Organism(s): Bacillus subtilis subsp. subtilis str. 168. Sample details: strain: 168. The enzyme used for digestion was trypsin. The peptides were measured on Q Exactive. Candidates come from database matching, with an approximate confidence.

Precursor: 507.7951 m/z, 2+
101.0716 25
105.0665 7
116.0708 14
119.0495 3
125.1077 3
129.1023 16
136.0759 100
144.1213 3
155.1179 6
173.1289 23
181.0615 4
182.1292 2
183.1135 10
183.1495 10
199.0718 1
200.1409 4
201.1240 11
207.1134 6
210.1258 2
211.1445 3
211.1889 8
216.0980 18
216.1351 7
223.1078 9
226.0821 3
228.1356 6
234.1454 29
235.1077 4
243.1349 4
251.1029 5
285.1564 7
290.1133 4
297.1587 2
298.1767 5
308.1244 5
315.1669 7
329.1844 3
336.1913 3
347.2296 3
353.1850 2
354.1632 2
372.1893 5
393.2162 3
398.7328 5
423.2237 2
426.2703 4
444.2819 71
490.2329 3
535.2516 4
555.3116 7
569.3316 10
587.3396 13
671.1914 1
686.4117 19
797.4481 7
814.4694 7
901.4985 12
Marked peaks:
- imm. Q, 101.0716
- y1-H2O, 129.1023
- a2, 173.1289
- b2-H2O, 183.1135
- PI-CO internal, 183.1495
- QV-CO internal, 200.1409
- b2, 201.1240
- PI internal, 211.1445
- SQ internal, 216.0980
- y2-H2O, 216.1351
- QV internal, 228.1356
- y2, 234.1454
- VE[Methyl] internal, 243.1349
- SQV-H2O internal, 297.1587
- PIS internal, 298.1767
- SQV internal, 315.1669
- b3, 329.1844
- y3, 347.2296
- y7-H2O++, 398.7328
- y4-H2O, 426.2703
- y4, 444.2819
- y5-H2O, 569.3316
- y5, 587.3396
- y6, 686.4117
- y7-NH3, 797.4481
- y7, 814.4694
- y8, 901.4985
Top candidate: LSQVE[Methyl]PISK (prob. 90%)
Modifications: methylation on E5 | Elemental formula: C45H79N11O15 | Precursor mass error: -0.1 ppm | Cleavages seen: 7 of 8 | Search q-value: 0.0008 | Neutral mass: 1013.576 Da